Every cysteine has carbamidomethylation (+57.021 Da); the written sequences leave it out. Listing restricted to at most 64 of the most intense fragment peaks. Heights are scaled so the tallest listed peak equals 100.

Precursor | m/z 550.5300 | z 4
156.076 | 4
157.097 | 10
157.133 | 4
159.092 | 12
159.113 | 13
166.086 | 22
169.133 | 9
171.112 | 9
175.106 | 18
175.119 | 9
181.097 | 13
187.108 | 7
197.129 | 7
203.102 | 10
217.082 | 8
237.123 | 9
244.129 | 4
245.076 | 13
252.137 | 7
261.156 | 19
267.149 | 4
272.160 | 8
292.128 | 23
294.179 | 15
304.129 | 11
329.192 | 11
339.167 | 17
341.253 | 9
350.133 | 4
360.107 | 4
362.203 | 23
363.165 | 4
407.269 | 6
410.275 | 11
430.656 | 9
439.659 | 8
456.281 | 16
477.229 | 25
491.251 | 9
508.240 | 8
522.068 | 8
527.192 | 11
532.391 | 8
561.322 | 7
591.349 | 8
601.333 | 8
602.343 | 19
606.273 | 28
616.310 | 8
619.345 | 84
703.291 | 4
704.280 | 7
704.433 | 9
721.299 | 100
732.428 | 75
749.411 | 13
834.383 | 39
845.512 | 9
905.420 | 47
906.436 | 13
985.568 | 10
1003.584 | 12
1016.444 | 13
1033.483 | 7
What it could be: {"KLVDYILGTYQAIDEDTNK": "90%"}
Formula: C98H155N23O34 | Calculated mass: 2198.1107 Da | Error: -9.0 ppm | Explained intensity: 64% | Bonds covered: 14 of 18 | Source protein: Desmoglein-3 (DSG3, P32926) | Position in protein: 400-418 | Neutral mass: 2198.091 Da | Residues whose order the peaks leave open: K1-V3, G8-T9, N18-K19
Peaks accounted for:
156.076 | 4 "?"
157.097 | 10 "?"
157.133 | 4 "?"
159.092 | 12 "?"
159.113 | 13 "?"
166.086 | 22 "?"
169.133 | 9 "?"
171.112 | 9 "int(LG)"
175.106 | 18 "?"
175.119 | 9 "?"
181.097 | 13 "?"
187.108 | 7 "?"
197.129 | 7 "?"
203.102 | 10 "?"
217.082 | 8 "int(DT)"
237.123 | 9 "?"
244.129 | 4 "y2-NH3"
245.076 | 13 "int(DE)"
252.137 | 7 "?"
261.156 | 19 "y2"
267.149 | 4 "?"
272.160 | 8 "int(LGT)"
292.128 | 23 "int(YQ)"
294.179 | 15 "?"
304.129 | 11 "?"
329.192 | 11 "?"
339.167 | 17 "?"
341.253 | 9 "b3"
350.133 | 4 "?"
360.107 | 4 "?"
362.203 | 23 "y3"
363.165 | 4 "int(YQA)"
407.269 | 6 "?"
410.275 | 11 "?"
430.656 | 9 "?"
439.659 | 8 "?"
456.281 | 16 "b4"
477.229 | 25 "y4"
491.251 | 9 "int(LVDY)"
508.240 | 8 "y9-H2O²⁺"
522.068 | 8 "?"
527.192 | 11 "?"
532.391 | 8 "?"
561.322 | 7 "?"
591.349 | 8 "a5"
601.333 | 8 "b5-H2O"
602.343 | 19 "?"
606.273 | 28 "y5"
616.310 | 8 "?"
619.345 | 84 "b5"
703.291 | 4 "y6-H2O"
704.280 | 7 "?"
704.433 | 9 "a6"
721.299 | 100 "y6"
732.428 | 75 "b6"
749.411 | 13 "?"
834.383 | 39 "y7"
845.512 | 9 "b7"
905.420 | 47 "y8"
906.436 | 13 "?"
985.568 | 10 "b9-H2O"
1003.584 | 12 "b9"
1016.444 | 13 "y9-NH3"
1033.483 | 7 "y9"

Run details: Sample organism: Homo sapiens. Serum IgG affinity-purified on desmoglein (Dsg1/Dsg3); bound and unbound fractions, heavy chains analysed, digested and run by LC-MS/MS on a Q Exactive Plus. The sample: material: serum antibodies; extract: desmoglein affinity-purified (bound) fraction; method: LC-MS/MS, Q Exactive Plus. Digestion enzyme: trypsin. Note that fragmentation was by HCD.